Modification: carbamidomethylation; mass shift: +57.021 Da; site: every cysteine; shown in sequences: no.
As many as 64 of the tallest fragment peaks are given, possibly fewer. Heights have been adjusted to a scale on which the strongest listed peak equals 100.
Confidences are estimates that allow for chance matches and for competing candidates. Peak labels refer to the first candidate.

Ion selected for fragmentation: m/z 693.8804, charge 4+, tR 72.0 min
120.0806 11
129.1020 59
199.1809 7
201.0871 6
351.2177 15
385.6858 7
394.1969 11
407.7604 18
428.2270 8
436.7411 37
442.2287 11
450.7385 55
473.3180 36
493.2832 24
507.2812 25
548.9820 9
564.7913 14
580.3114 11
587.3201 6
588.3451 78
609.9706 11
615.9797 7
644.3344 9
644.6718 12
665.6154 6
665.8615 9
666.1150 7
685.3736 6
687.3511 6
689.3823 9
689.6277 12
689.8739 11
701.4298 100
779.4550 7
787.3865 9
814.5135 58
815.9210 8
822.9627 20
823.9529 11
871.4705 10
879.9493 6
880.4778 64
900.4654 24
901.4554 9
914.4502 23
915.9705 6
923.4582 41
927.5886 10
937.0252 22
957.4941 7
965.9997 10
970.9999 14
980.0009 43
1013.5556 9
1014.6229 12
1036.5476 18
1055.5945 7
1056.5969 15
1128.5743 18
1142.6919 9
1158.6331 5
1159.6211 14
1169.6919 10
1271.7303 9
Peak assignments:
y6++: 351.2177
b6-NH3++: 385.6858
b6++: 394.1969
y7++: 407.7604
b7-NH3++: 442.2287
b7++: 450.7385
y4: 473.3180
b8++: 507.2812
y16+++: 548.9820
b9++: 564.7913
y17+++: 587.3201
y5: 588.3451
b17+++: 615.9797
b12++: 687.3511
prec-H2O++++: 689.3823
prec-NH3++++: 689.6277
prec-NH3++++ 13C: 689.8739
y6: 701.4298
y15++: 779.4550
b6: 787.3865
y7: 814.5135
b14++: 815.9210
y16++: 822.9627
y17-H2O++: 871.4705
b16++: 879.9493
y17++: 880.4778
b7: 900.4654
b17-H2O++: 914.4502
b17++: 923.4582
y8: 927.5886
y18++: 937.0252
b18-H2O++: 970.9999
b18++: 980.0009
b8: 1013.5556
y9: 1014.6229
b19++: 1036.5476
b9: 1128.5743
y11: 1142.6919
y12: 1271.7303
Match: KERVCNLIDSGTKEGASILLDGRKI
Conf.: 99%
Elemental formula: C117H206N36O39S; Theoretical neutral mass: 2771.4964 Da; Precursor mass error: -1.4 ppm; Bonds covered: 14 of 24; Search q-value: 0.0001; Organism: Homo sapiens; Residues the ladder does not order: K1-N6, G11-T12, G15-A16, G22-I25

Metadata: Species sampled: Homo sapiens. Recorded for this sample: material: frontal cortex; clinical group: Alzheimer's disease. Proteins were proteolysed with Lys-N. Setup: Orbitrap Eclipse, HCD.